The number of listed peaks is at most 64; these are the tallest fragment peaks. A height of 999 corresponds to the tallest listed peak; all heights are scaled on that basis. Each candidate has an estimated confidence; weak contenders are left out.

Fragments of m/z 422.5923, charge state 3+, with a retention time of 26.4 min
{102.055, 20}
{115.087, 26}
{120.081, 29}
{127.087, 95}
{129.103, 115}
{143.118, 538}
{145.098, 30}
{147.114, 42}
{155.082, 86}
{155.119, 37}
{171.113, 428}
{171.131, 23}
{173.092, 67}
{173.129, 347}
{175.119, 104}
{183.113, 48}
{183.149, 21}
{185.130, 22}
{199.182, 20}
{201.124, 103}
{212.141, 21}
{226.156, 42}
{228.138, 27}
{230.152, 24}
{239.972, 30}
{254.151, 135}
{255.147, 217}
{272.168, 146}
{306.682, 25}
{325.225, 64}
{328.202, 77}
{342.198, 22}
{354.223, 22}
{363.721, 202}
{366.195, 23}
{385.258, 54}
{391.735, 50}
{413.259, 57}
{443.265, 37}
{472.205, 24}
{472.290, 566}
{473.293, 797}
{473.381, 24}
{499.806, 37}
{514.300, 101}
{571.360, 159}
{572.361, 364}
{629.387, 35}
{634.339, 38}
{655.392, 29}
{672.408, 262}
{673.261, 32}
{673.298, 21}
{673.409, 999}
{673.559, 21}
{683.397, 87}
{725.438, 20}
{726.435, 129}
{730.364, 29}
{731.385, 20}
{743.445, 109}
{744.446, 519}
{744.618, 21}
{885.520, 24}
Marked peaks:
m/z 473.29: b10-NH3²⁺
m/z 743.45: y6
m/z 175.12: y1
m/z 514.30: y4
m/z 127.09: a2
m/z 155.08: b2
m/z 499.81: y9²⁺
m/z 443.27: y8²⁺
m/z 885.52: y8
m/z 725.44: y6-H2O
m/z 102.06: E immonium
Suggested sequence: GPILAATKPLER - firm, 98%
Molecular formula: C57H100N16O16
Calculated mass: 1264.7503 Da
Precursor mass error: +3.7 ppm
Backbone bonds with an ion: 6 of 11
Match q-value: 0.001
From protein: Mitochondrial distribution and morphology protein 12 (MDM12, Q92328)
Protein positions: 199-210
Protein's organism: Saccharomyces cerevisiae
Measured neutral mass: 1264.755 Da
Residues the ladder does not order: G1-P2, T7-K8, P9-E11
Likely interfering peptide: VATVSLPR/2 at m/z 421.76, with b2 171.11, y3 385.26, y4 472.29, y5 571.36, y6 672.41

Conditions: The biological material was derived from Saccharomyces cerevisiae. Sample details: material: mitochondria; genotype: wild type; method: Orbitrap Exploris 480, DDA positive mode. Proteins were digested with trypsin. Which fragmentation method? HCD.